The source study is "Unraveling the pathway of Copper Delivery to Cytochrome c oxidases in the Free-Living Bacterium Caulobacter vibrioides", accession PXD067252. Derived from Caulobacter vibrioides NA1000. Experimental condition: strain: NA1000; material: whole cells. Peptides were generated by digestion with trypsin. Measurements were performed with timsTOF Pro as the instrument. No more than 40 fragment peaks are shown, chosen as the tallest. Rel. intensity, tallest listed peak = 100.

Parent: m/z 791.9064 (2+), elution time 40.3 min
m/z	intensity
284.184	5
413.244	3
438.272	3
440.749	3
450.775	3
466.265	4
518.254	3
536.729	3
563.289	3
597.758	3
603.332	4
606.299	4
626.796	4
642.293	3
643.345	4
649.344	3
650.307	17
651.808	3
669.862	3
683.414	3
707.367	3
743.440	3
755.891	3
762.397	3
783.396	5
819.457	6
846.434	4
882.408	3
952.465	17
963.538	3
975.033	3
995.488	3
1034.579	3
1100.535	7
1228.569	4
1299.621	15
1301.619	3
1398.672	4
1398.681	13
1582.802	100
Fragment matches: y4 (603.332) | y7 +SDF (952.465) | y9 +EF (1228.569) | y10 +A (1299.621) | y10^2 (650.307) | y11 +V (1398.681) | b5-H2O (466.265) | prec-NH3^2 (783.396) | prec (1582.802)
Ranked matches:
#1 LAVAEFSDFWNRK - probable
Modifications: none
Matched intensity: 63%
Bonds covered: 5 of 12
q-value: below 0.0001
Protein: Stalk cross-band protein StpD (stpD, A0A0H3C9Z9)
Residues: 219-231
Observed mass: 1581.798 Da